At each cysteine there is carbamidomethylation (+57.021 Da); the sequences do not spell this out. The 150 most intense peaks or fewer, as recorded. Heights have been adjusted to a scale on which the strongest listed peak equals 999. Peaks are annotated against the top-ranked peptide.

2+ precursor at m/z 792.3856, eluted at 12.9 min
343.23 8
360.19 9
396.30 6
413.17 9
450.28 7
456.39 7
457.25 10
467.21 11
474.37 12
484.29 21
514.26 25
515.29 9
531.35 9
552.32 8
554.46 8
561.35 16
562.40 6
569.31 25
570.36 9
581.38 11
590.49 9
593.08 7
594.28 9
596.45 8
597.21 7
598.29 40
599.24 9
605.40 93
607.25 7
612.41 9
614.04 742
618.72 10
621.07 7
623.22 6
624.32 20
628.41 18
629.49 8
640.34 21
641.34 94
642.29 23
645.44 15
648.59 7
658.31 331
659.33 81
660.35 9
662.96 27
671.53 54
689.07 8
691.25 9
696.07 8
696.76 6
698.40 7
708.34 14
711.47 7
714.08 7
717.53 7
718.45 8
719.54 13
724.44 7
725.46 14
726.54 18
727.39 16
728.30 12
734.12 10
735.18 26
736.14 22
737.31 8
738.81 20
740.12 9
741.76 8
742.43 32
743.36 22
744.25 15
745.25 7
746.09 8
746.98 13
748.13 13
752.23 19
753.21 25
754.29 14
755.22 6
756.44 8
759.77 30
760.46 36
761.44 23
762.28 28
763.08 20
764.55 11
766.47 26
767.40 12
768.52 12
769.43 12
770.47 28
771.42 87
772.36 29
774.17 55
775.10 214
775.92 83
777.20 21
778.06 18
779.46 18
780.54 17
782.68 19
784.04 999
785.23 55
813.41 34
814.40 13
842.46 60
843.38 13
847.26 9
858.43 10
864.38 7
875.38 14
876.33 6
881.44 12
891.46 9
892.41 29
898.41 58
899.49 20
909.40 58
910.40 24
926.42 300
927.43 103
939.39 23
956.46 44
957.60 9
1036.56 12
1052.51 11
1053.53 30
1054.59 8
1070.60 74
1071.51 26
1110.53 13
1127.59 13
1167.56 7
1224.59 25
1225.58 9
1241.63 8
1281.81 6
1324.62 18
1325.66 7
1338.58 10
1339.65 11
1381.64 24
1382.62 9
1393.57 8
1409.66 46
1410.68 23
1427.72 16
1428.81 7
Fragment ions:
m/z 658.31: y6
m/z 771.42: y7 +L
m/z 842.46: y8 +A
m/z 956.46: y9 +N
m/z 1070.60: y10 +N
m/z 614.04: y11^2 +R
m/z 671.53: y12^2 +D
m/z 514.26: b4
m/z 742.43: b6 +NN
m/z 813.41: b7 +A
m/z 926.42: b8 +L
m/z 1224.59: b11 +PSN
m/z 1409.66: b13 +NA
m/z 640.34: y6-18
m/z 641.34: y6-17
m/z 939.39: y9-17
m/z 1053.53: y10-17
m/z 909.40: b8-17
m/z 1381.64: a13
m/z 515.29: b4 13C
m/z 642.29: y6-17 13C
m/z 659.33: y6 13C
m/z 772.36: y7 13C
m/z 814.40: b7 13C
m/z 843.38: y8 13C
m/z 910.40: b8-17 13C
m/z 927.43: b8 13C
m/z 957.60: y9 13C
m/z 1054.59: y10-17 13C
m/z 1071.51: y10 13C
m/z 1225.58: b11 13C
m/z 1410.68: b13 13C
Candidates:
- NQDRNNALPSNNAR	0.99
Theoretical neutral mass: 1582.7560 Da
Mass error: +0.4 ppm
Explained intensity: 45%
Bond coverage: 9 of 13
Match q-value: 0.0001
Order taken from the database: N1-Q2, P9-N11, N12-A13

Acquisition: The sample: run type: standard; material: synthetic tryptic peptide pool. Data were collected with CID fragmentation on Orbitrap Fusion ETD. Expect fragment mass errors of up to 0.5 m/z. Sample: chemically synthesised peptides.